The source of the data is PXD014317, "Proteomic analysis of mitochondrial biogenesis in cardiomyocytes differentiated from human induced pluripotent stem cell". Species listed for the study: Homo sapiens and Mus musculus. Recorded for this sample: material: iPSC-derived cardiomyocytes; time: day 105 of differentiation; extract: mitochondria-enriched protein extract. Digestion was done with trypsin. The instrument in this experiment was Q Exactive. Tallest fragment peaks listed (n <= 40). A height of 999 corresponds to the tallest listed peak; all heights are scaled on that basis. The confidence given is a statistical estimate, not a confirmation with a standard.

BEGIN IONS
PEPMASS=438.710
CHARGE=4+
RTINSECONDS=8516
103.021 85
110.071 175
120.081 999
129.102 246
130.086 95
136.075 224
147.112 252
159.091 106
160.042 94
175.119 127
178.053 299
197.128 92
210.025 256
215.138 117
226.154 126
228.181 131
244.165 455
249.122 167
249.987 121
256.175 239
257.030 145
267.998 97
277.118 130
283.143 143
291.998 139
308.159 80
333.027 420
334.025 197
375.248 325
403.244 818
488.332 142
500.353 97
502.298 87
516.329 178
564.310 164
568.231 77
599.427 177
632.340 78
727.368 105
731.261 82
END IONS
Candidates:
#1 RVFITDDFHDMMPK (90%)
Theoretical neutral mass: 1750.8171 Da
Explained intensity: 55%
Bonds covered: 6 of 13
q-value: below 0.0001
Order not fixed by the main ion series: R1-V2, D6-M12
Assignments:
m/z 147.11: y1
m/z 244.17: y2
m/z 568.23: y9++
m/z 256.18: b2
m/z 403.24: b3
m/z 516.33: b4
m/z 129.10: y1-H2O
m/z 130.09: y1-NH3
m/z 226.15: y2-H2O
m/z 120.08: b2-NH3++
m/z 228.18: a2
m/z 375.25: a3
m/z 488.33: a4
m/z 197.13: int(IT-H2O)
m/z 215.14: int(IT)
m/z 110.07: Imm-H